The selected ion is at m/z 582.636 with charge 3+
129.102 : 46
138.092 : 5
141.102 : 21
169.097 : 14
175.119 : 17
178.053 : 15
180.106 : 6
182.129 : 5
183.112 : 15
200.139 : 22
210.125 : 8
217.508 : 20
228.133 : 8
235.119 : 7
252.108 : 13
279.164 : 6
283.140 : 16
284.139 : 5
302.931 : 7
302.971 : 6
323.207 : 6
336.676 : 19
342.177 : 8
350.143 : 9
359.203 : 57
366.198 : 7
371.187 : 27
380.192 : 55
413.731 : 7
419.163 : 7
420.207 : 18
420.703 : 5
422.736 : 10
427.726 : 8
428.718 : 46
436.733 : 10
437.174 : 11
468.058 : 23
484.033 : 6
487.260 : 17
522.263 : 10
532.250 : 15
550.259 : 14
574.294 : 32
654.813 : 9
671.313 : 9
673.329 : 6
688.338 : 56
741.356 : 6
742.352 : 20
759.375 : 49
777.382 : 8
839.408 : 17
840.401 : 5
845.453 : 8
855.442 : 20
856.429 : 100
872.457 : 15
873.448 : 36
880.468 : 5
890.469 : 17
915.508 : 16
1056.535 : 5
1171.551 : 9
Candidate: QVLPHDSLPANSQPSR
Match confidence: almost certain, 99%
PTMs: none
Molecular formula: C74H120N24O25
Monoisotopic mass: 1744.8856 Da
Matched intensity: 74%
Backbone bonds with an ion: 12 of 15
Protein match: Histone acetyltransferase KAT6A (KAT6A, Q92794)
Protein positions: 849-864
Order not fixed by the main ion series: Q1-V2, L3-P4, P14-S15
Peak labels:
129.102 : 46 (?)
138.092 : 5 (?)
141.102 : 21 (PA-CO internal)
169.097 : 14 (PA internal)
175.119 : 17 (y1)
178.053 : 15 (?)
180.106 : 6 (y3++)
182.129 : 5 (?)
183.112 : 15 (?)
200.139 : 22 (a2)
210.125 : 8 (b2-H2O)
217.508 : 20 (?)
228.133 : 8 (b2)
235.119 : 7 (PH internal)
252.108 : 13 (?)
279.164 : 6 (b5-H2O++)
283.140 : 16 (PAN internal)
284.139 : 5 (?)
302.931 : 7 (?)
302.971 : 6 (?)
323.207 : 6 (b3-H2O)
336.676 : 19 (b6-H2O++)
342.177 : 8 (y3-NH3)
350.143 : 9 (PHD internal)
359.203 : 57 (y3)
366.198 : 7 (?)
371.187 : 27 (y7-H2O++)
380.192 : 55 (y7++)
413.731 : 7 (?)
419.163 : 7 (?)
420.207 : 18 (y8-NH3++)
420.703 : 5 (?)
422.736 : 10 (?)
427.726 : 8 (?)
428.718 : 46 (y8++)
436.733 : 10 (b8-H2O++)
437.174 : 11 (PHDS internal)
468.058 : 23 (?)
484.033 : 6 (?)
487.260 : 17 (y4)
522.263 : 10 (?)
532.250 : 15 (?)
550.259 : 14 (PHDSL internal)
574.294 : 32 (y5)
654.813 : 9 (y12++)
671.313 : 9 (y6-NH3)
673.329 : 6 (b6-NH3)
688.338 : 56 (y6)
741.356 : 6 (y7-H2O)
742.352 : 20 (y7-NH3)
759.375 : 49 (y7)
777.382 : 8 (b7)
839.408 : 17 (y8-NH3)
840.401 : 5 (?)
845.453 : 8 (?)
855.442 : 20 (?)
856.429 : 100 (y8)
872.457 : 15 (b8-H2O)
873.448 : 36 (b8-NH3)
880.468 : 5 (?)
890.469 : 17 (b8)
915.508 : 16 (?)
1056.535 : 5 (y10)
1171.551 : 9 (y11)

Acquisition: Biological source: Homo sapiens. Recorded for this sample: strain: HEK293; material: cells; extract: FLAG immunoprecipitation. The protease used was trypsin. The mass spectrometer used was Q Exactive HF, with HCD as the fragmentation method.